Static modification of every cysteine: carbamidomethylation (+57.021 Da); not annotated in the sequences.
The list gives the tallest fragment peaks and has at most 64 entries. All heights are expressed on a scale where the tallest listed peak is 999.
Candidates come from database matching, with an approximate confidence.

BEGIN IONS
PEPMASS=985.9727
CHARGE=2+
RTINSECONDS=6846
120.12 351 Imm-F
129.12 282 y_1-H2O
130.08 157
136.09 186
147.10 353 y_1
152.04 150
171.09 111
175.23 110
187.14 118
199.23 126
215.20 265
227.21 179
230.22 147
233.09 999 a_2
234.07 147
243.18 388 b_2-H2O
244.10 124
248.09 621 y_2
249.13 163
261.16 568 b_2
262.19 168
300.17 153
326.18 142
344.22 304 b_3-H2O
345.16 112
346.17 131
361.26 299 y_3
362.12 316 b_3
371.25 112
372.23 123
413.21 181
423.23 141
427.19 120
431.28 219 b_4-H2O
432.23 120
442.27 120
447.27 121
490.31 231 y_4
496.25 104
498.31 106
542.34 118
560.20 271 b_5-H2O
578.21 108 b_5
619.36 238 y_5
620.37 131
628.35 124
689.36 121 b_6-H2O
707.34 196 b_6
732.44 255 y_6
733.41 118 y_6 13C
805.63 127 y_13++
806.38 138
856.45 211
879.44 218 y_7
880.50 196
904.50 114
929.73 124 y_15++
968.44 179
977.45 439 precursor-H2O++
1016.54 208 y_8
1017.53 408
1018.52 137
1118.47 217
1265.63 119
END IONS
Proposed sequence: [Acetyl]-AFTSEEFTHFLEELTK, very likely
Molecular formula: C91H131N19O30 | Monoisotopic mass: 1969.9309 Da | Mass error: -0.0 ppm | Share of listed intensity explained: 55% | Backbone bonds with an ion: 13 of 15 | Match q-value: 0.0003

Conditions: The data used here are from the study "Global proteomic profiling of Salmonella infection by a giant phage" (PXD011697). Taxon: Salmonella phage SPN3US. Sample conditions: material: cells; medium: M9CA medium with glucose. Digestion was done with trypsin. The peptides were measured on Orbitrap Fusion Lumos. Expect fragment mass errors of up to 0.5 m/z.